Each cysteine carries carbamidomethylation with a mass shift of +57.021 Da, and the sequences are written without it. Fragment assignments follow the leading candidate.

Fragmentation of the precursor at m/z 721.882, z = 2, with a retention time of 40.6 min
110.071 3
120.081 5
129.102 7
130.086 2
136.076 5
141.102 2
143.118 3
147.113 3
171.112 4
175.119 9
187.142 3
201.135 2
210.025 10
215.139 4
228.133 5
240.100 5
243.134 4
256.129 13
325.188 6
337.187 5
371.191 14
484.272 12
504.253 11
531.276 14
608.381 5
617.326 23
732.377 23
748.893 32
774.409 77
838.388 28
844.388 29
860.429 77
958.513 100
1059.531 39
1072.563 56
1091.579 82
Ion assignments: y(1) at 175.119 | a(2) at 215.139 | b(2) at 243.134 | b(3) at 371.191 | b(4) at 484.272 | y(5) at 504.253 | y(6) at 617.326 | y(7) at 732.377 | y(8) at 860.429 | y(10) at 1072.563
Interpretation: LEQLVQDLANSGR - very high, 99%
Modifications: none | Explained intensity: 32% | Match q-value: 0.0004 | From protein: TOG domain-containing protein (CHLRE_01g015600v5, A0A2K3E5R0) | Position in protein: 2409-2421 | Species: Chlamydomonas reinhardtii | Neutral mass: 1441.749 Da | Stretches of unproven order: L1-E2, A9-G12

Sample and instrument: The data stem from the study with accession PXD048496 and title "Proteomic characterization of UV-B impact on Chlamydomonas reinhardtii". The specimen is from Chlamydomonas reinhardtii. The sample was digested using trypsin. Source instrument: Q Exactive HF.